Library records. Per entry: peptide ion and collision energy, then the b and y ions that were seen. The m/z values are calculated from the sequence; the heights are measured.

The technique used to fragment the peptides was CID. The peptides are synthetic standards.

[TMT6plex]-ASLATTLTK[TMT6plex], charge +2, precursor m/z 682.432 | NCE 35
> 301.207 24 [b1];
> 376.276 41 [y1];
> 388.239 32 [b2];
> 477.323 47 [y2];
> 488.816 2 [y7++];
> 501.323 45 [b3];
> 532.332 2 [y8++];
> 572.361 64 [b4];
> 590.407 35 [y3];
> 673.408 100 [b5];
> 691.455 34 [y4];
> 774.456 29 [b6];
> 792.503 66 [y5];
> 863.540 68 [y6];
> 887.540 21 [b7];
> 976.624 19 [y7];
> 988.588 20 [b8];
> 1063.656 42 [y8]

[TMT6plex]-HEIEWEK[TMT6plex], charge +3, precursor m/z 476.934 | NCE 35
> 248.639 4 [b2++];
> 253.163 3 [y2++];
> 305.182 21 [b3++];
> 346.202 56 [y3++];
> 367.229 6 [b1];
> 369.703 100 [b4++];
> 376.276 89 [y1];
> 410.724 10 [y4++];
> 462.742 75 [b5++];
> 467.266 4 [y5++];
> 496.272 14 [b2];
> 505.318 77 [y2];
> 527.264 50 [b6++];
> 609.356 37 [b3];
> 691.398 42 [y3];
> 738.398 56 [b4];
> 820.440 7 [y4];
> 924.478 4 [b5]

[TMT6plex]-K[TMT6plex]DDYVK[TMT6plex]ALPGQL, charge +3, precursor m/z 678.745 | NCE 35
> 351.731 8 [b2++];
> 409.245 22 [b3++];
> 414.235 14 [y4];
> 490.776 2 [b4++];
> 527.319 2 [y5];
> 587.428 1 [b1];
> 598.356 8 [y6];
> 702.455 2 [b2];
> 718.939 14 [b6++];
> 754.458 29 [b7++];
> 811.000 100 [b8++];
> 817.482 3 [b3];
> 888.037 7 [b10++];
> 952.066 3 [b11++];
> 955.614 2 [y7];
> 1217.745 5 [y9];
> 1332.772 2 [y10]

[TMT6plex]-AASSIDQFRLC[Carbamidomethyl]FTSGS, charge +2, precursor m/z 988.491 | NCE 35
> 301.207 7 [b1];
> 372.244 10 [b2];
> 459.276 9 [b3];
> 498.219 1 [y5];
> 546.308 13 [b4];
> 603.327 6 [b9++];
> 658.250 2 [y6];
> 659.393 13 [b5];
> 739.885 12 [b11++];
> 759.356 1 [y13++];
> 771.334 1 [y7];
> 774.419 100 [b6];
> 813.419 12 [b12++];
> 863.943 20 [b13++];
> 902.478 14 [b7];
> 907.459 18 [b14++];
> 927.435 12 [y8];
> 935.970 18 [b15++];
> 1049.547 8 [b8];
> 1074.504 8 [y9];
> 1202.562 71 [y10];
> 1205.648 5 [b9];
> 1317.589 15 [y11];
> 1318.732 10 [b10];
> 1430.673 6 [y12];
> 1478.762 2 [b11];
> 1517.705 8 [y13];
> 1604.737 11 [y14];
> 1625.831 1 [b12];
> 1675.774 11 [y15]

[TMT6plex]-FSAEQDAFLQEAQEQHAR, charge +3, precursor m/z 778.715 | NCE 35
> 377.239 16 [b1];
> 383.215 21 [y3];
> 384.691 11 [y6++];
> 420.210 16 [y7++];
> 464.271 16 [b2];
> 484.731 21 [y8++];
> 511.274 26 [y4];
> 535.308 21 [b3];
> 548.760 16 [y9++];
> 605.302 26 [y10++];
> 640.316 26 [y5];
> 664.350 42 [b4];
> 678.836 21 [y11++];
> 714.355 100 [y12++];
> 768.375 37 [y6];
> 771.868 11 [y13++];
> 792.409 16 [b5];
> 839.412 63 [y7];
> 900.419 5 [y15++];
> 907.436 32 [b6];
> 935.938 11 [y16++];
> 968.454 58 [y8];
> 978.473 68 [b7];
> 979.454 53 [y17++];
> 1044.995 74 [b16++];
> 1080.513 53 [b17++];
> 1096.513 42 [y9];
> 1125.541 53 [b8];
> 1209.597 16 [y10];
> 1238.625 26 [b9]